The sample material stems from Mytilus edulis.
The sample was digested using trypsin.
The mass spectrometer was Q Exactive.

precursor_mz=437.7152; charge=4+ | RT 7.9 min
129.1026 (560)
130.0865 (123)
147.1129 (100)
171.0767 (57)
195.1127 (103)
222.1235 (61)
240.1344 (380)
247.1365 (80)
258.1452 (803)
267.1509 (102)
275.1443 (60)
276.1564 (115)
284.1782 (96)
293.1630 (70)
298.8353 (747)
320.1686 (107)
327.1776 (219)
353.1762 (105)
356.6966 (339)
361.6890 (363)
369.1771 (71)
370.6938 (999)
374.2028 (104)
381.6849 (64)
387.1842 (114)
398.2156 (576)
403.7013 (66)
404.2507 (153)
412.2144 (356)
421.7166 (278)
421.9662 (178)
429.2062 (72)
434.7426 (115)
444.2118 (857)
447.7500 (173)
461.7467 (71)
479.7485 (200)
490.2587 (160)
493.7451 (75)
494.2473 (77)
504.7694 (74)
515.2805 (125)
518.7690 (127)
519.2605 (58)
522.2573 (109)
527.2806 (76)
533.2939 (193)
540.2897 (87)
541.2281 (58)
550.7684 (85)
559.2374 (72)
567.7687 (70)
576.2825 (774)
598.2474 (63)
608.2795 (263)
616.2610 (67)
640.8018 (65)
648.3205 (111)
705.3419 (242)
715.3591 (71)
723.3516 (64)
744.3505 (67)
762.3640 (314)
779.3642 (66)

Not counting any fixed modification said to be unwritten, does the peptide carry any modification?
Yes. Present: oxidation on M7.

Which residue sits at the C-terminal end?
It is lysine (K).

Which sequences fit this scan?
{"NRRPESM[+15.9949]VGGDEKEK": 0.99}

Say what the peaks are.
y(1)-18 129.10; y(1)-17 130.09; y(1) 147.11; y(2)-18 258.15; y(4)(2+) 267.15; y(2) 276.16; b(5)(2+) 327.18; y(6)(2+) 353.18; b(6)-18(2+) 361.69; b(6)(2+) 370.69; y(7)(2+) 381.68; y(3) 404.25; precursor-64(4+) 421.72; precursor-64(4+) M+1 421.97; b(7)(2+) 444.21; b(8)(2+) 493.75; b(8)(2+) M+1 494.25; y(4)-18 515.28; b(9)(2+) 522.26; y(4) 533.29; b(10)(2+) 550.77; b(11)(2+) 608.28; y(5) 648.32; y(6) 705.34; b(6)-17 723.35; y(7)-18 744.35; y(7) 762.36